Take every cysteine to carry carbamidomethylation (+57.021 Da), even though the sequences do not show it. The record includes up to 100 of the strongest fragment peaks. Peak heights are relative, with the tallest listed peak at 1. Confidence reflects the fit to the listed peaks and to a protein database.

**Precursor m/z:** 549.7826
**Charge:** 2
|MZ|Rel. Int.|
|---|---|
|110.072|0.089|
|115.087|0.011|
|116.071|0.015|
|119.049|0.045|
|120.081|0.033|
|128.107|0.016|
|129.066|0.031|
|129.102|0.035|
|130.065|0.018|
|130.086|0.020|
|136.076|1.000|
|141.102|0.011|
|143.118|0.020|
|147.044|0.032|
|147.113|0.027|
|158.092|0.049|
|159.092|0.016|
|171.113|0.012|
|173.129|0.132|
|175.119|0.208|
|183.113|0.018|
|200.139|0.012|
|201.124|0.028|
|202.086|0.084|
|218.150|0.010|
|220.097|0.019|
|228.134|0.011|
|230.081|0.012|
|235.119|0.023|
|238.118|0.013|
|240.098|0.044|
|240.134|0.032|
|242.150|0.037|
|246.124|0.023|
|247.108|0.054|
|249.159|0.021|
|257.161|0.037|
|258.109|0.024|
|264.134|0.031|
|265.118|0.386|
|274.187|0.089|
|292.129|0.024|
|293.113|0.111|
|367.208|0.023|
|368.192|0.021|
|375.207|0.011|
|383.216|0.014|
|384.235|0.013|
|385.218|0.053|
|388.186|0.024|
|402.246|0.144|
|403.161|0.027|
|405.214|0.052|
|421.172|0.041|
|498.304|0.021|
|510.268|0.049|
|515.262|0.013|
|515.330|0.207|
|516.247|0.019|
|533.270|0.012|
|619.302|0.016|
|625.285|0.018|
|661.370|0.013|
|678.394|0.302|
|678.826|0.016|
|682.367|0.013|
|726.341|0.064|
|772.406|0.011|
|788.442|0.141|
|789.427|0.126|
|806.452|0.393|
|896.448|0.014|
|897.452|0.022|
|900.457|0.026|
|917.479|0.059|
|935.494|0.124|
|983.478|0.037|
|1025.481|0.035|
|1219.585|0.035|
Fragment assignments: 175.119 [y1], 274.187 [y2], 402.246 [y3], 515.330 [y4], 678.394 [y5], 806.452 [y6], 935.494 [y7], 293.113 [b2], 421.172 [b3], 158.092 [y1-17], 257.161 [y2-17], 384.235 [y3-18], 385.218 [y3-17], 498.304 [y4-17], 661.370 [y5-17], 789.427 [y6-17], 917.479 [y7-18], 403.161 [b3-18], 265.118 [a2], 200.139 [int(QV-28)], 228.134 [int(QV)], 240.098 [int(EQ-18)], 242.150 [int(LQ)], 258.109 [int(EQ)], 264.134 [int(QY-28)], 292.129 [int(QY)], 405.214 [int(QYL)], 533.270 [int(QYLQ)], 136.076 [Imm-Y]
Call: YEQYLQVR
Reliability: 99%
Elemental formula: C50H75N13O15
Error: +0.1 ppm
Bonds covered: 7 of 7
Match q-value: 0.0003
Neutral mass: 1097.551 Da

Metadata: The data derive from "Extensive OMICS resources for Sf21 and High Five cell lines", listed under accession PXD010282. Organisms in this study: Spodoptera frugiperda and Trichoplusia ni. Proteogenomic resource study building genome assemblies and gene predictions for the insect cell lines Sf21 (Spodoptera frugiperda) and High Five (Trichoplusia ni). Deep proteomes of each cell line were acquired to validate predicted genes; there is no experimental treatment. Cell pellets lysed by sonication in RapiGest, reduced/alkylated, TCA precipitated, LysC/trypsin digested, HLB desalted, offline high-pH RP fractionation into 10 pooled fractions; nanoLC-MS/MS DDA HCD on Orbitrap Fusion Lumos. The protease here was trypsin. Where isotope peaks gave a fragment's charge, it was converted to its singly charged m/z.